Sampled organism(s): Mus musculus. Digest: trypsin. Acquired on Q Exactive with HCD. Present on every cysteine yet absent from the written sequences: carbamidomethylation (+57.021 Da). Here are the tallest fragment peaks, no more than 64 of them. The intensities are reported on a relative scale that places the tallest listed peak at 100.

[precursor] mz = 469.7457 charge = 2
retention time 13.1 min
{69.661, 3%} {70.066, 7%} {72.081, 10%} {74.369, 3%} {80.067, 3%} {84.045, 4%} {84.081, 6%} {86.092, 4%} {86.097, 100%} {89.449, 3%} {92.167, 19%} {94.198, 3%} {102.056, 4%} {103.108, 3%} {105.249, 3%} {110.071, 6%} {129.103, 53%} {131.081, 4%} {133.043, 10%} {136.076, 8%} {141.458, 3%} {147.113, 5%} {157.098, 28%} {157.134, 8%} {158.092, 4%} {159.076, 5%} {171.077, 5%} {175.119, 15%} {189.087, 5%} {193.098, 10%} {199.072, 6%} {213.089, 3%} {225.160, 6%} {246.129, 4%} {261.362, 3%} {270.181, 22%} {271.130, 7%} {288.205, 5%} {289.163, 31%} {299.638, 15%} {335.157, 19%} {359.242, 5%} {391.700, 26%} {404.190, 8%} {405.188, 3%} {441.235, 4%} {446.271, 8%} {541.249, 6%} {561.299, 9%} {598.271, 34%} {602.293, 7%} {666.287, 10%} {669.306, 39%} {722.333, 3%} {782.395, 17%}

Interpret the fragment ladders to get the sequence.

In neutral form, the 2+ precursor at m/z 469.7457 has a mass of 937.477 Da.

y ions in order from the C-terminus, measured from water plus a proton (19.018):
y1 175.119: +156.101 = R
y2 289.163: +114.044 = N
y3 404.190: +115.027 = D
y4 541.249: +137.059 = H
y5 598.271: +57.022 = G
y6 669.306: +71.035 = A
y7 782.395: +113.089 = L/I
From the last y ion up to MH+: 156.09 = a mass that would fit R, or G + V

The b-ion series, read from the N-terminus, with a start of 1.007 (one proton):
b? 157.098: +156.091 = a mass that would fit R, or G + V
b? 270.181: +113.083 = L/I

What the steps support is {156.091}LAGHDNR; they leave the rest open. Any L could be I.

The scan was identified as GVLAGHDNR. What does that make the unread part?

GV weighs 156.090, for the gap of 156.091.
The whole peptide comes to 937.473 Da, against 937.477 measured.

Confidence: almost certain, 99%
Annotated peaks: 72.081 [Imm-V]; 86.097 [Imm-L/I]; 110.071 [Imm-H]; 129.103 [a2]; 157.098 [b2]; 158.092 [y1-NH3]; 175.119 [y1]; 270.181 [b3]; 271.130 [y4(2+)]; 289.163 [y2]; 299.638 [y5(2+)]; 335.157 [y6(2+)]; 391.700 [y7(2+)]; 404.190 [y3]; 441.235 [y8(2+)]; 541.249 [y4]; 598.271 [y5]; 669.306 [y6]; 782.395 [y7]